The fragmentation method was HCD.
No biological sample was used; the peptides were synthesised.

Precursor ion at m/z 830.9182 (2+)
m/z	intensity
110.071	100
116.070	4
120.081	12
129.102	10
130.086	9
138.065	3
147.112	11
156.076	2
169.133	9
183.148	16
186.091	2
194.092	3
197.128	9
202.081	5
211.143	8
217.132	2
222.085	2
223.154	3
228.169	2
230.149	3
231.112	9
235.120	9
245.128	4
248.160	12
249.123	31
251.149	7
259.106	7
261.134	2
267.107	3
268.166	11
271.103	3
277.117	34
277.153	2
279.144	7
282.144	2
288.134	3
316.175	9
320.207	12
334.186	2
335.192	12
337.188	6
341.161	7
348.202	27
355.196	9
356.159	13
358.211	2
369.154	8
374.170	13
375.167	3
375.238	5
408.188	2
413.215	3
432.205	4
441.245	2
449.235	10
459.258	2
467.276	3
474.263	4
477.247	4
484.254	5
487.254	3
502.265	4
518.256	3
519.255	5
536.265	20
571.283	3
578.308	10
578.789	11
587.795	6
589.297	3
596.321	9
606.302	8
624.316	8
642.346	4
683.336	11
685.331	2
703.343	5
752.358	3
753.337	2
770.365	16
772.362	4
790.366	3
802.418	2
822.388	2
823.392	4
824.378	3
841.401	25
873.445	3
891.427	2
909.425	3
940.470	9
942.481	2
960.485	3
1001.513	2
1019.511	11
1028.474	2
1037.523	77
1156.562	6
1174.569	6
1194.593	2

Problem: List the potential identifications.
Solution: EFPLHPVASFSNSTK (prob. 99%)

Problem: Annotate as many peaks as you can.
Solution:
ion	m/z
imm H	110.071
imm F	120.081
y1-H2O	129.102
y1-NH3	130.086
y1	147.112
PV-CO internal	169.133
PL-CO internal	183.148
PV internal	197.128
SN internal	202.081
PL internal	211.143
FP-CO internal	217.132
LH-CO internal	223.154
y2-H2O	230.149
HP internal	235.120
FP internal	245.128
y2	248.160
a2	249.123
LH internal	251.149
b2-H2O	259.106
PVA internal	268.166
b2	277.117
HPV internal	334.186
y3	335.192
PLH internal	348.202
PVAS internal	355.196
b3-H2O	356.159
FPL internal	358.211
b3	374.170
y4-NH3	432.205
y4	449.235
a4	459.258
b4	487.254
PVASF internal	502.265
y5-H2O	518.256
y5	536.265
y11-H2O++	578.789
y11++	587.795
PVASFS internal	589.297
a5	596.321
b5-H2O	606.302
b5	624.316
y6	683.336
y7-H2O	752.358
y7-NH3	753.337
y7	770.365
b7-H2O	802.418
y8-H2O	823.392
y8-NH3	824.378
y8	841.401
y9	940.470
b9-H2O	960.485
y10-H2O	1019.511
y10	1037.523
y11-H2O	1156.562
b11-H2O	1194.593

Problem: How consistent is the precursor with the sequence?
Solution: m/z (calc) = 830.9201; error = -2.3 ppm.

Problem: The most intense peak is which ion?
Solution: m/z 110.071 = imm H; the immonium ion of histidine.

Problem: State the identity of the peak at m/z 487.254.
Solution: That peak, m/z 487.254, is b4: the first 4 residues (EFPL), charge 1+.